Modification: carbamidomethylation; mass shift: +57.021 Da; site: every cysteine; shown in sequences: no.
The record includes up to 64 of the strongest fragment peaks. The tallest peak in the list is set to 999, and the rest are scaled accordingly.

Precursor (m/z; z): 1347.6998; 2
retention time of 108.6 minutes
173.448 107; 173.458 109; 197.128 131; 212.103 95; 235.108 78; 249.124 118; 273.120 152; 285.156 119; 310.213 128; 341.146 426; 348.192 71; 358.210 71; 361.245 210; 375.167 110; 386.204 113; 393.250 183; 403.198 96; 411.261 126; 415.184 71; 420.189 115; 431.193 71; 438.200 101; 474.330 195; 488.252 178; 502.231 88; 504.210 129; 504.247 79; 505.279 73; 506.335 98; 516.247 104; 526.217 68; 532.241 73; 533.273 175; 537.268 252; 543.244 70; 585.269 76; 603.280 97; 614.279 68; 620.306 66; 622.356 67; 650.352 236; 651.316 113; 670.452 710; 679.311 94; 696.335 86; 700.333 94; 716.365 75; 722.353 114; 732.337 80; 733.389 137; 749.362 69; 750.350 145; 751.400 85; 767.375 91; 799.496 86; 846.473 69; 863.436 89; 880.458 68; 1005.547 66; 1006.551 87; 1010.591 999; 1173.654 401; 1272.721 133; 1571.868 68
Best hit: FTGNLYAIQDGEIVYPNEPVITIK
Conf.: 99%
Chemical formula: C125H192N28O38 | Calculated monoisotopic mass: 2693.3952 Da | Precursor error: -3.8 ppm | Bonds covered: 14 of 23 | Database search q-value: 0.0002 | Protein: Nicotinate phosphoribosyltransferase (pncB, D5RBZ8) | Location: 97-120 | Observed mass: 2693.385 Da | Residues whose order the peaks leave open: F1-T2, G3-N4, Q9-D10, G11-I13, P16-N17, P19-V20, T22-K24
Peak annotations: 197.128 internal PV, 212.103 internal PN, 235.108 internal YA, 249.124 b2, 273.120 internal TGN, 285.156 internal GNL, 310.213 internal PVI, 341.146 internal PNE, 348.192 internal LYA, 361.245 y3, 375.167 internal YPN, 386.204 internal TGNL, 411.261 internal PVIT, 415.184 internal DGEI, 420.189 b4, 438.200 internal PNEP, 474.330 y4, 504.210 internal YPNE, 505.279 a5, 516.247 b5-17, 533.273 b5, 537.268 internal PNEPV, 650.352 internal PNEPVI, 670.452 y6, 679.311 b6-17, 696.335 b6, 749.362 b7-18, 750.350 b7-17, 767.375 b7, 799.496 y7, 863.436 b8-17, 880.458 b8, 1010.591 y9, 1173.654 y10, 1272.721 y11, 1571.868 y14

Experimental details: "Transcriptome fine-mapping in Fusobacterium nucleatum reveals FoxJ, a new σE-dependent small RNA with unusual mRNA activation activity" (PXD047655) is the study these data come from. Sample species: Fusobacterium nucleatum subsp. nucleatum ATCC 23726. Sample conditions: strain: ATCC 23726; material: cells; genome: NZ_CP028109.1. The sample was digested using trypsin. Fragmentation by HCD; spectra measured on Orbitrap Fusion.